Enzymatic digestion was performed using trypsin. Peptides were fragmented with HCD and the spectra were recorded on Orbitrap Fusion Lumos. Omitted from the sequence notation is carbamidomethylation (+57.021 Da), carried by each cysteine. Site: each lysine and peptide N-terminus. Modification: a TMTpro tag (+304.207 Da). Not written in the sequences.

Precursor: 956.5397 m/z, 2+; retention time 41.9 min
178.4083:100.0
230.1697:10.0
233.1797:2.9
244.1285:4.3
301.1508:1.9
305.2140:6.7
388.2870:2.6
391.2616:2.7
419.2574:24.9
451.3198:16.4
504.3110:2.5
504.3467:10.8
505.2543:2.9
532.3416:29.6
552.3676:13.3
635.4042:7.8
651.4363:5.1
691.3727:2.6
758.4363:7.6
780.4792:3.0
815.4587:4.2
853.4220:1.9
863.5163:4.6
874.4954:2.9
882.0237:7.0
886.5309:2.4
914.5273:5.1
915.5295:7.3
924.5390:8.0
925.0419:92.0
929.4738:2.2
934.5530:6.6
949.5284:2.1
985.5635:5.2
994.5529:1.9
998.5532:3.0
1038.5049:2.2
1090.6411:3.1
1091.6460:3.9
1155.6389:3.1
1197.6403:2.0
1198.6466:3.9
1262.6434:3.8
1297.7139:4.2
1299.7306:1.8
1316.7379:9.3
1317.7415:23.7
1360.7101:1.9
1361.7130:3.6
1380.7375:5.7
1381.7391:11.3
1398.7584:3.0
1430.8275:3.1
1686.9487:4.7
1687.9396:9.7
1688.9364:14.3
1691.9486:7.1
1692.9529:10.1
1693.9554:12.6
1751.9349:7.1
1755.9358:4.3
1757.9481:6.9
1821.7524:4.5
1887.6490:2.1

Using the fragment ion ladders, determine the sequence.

The neutral mass of the precursor (m/z 956.5397, 2+) is 1911.065 Da.

y ions, from the C-terminus, starting at water plus a proton (19.018):
y1 451.3198: +432.3020 = K(+304.21)
y2 552.3676: +101.0478 = T
y3 651.4363: +99.0687 = V
y4 780.4792: +129.0429 = E
y6 998.5532: +218.0740 = possibly A + M(+15.99), or M + S (order not shown)
y ion 1380.7375: +382.1843 = residues not identified by this step
MH+ exceeds the last y ion by 531.33, corresponding to possibly A + R, or L/I + N, or Q + V, after taking off the terminal +304.21 (order not shown)

b ions, from the N-terminus, starting at a proton (1.007):
b1 419.2574: +418.2501 = N with the terminal +304.21
b2 532.3416: +113.0842 = L/I
b4 758.4363: +226.0947 = possibly E + P (order not shown)
b5 815.4587: +57.0224 = G
b6 914.5273: +99.0686 = V
b7 985.5635: +71.0362 = A
b ion 1360.7101: +375.1466 = residues not identified by this step
From the last b ion up to MH+ less water: 533.35 = possibly K(+304.21) + T (order not shown)

Given the precursor mass, the b ion at 985.5635 and the y ion at 780.4792 break bonds that are 147.04 apart: M(+15.99)

Together the steps give NL<226.0947>GVAM[Oxidation]EVTK, with each open stretch written as its mass. Read L as L or I.

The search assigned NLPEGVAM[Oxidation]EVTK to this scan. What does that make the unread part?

- PE: calculated 226.095, observed 226.0947
Peptide mass: 1911.063 Da (calculated).

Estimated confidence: 99%
Explained peaks:
- y1+, 451.3198
- y2+, 552.3676
- y3+, 651.4363
- y4+, 780.4792
- y6+, 998.5532
- y10+, 1380.7375
- b1+, 419.2574
- b2+, 532.3416
- b4+, 758.4363
- b5+, 815.4587
- b6+, 914.5273
- b7+, 985.5635
- b10+, 1360.7101
- y5-CH4SO+, 863.5163
- y6-CH4SO+, 934.5530
- y8-CH4SO+, 1090.6411
- y10-CH4SO+, 1316.7379
- b9-CH4SO+, 1197.6403
- a1+, 391.2616
- a2+, 504.3467
- a6+, 886.5309
- precursor-CH4SO++, 924.5390
- intact tag, 305.2140
- y8-CH4SO+ iso1, 1091.6460